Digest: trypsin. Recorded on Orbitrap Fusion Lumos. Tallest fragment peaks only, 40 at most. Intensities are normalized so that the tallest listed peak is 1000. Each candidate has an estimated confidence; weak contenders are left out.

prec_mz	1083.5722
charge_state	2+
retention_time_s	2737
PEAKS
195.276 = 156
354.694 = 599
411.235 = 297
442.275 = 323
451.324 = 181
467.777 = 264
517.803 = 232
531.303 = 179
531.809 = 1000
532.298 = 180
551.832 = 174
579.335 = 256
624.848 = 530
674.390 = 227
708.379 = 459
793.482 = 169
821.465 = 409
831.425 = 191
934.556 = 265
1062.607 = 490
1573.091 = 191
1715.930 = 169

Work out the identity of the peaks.
442.275	b1
579.335	b2
624.848	b7++
708.379	b3
821.465	b4
934.556	b5
1062.607	b6

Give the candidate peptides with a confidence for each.
(+304.21)-HHEILQWVLQTDSQQ
Reliability: 0.99

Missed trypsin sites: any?
No site was missed.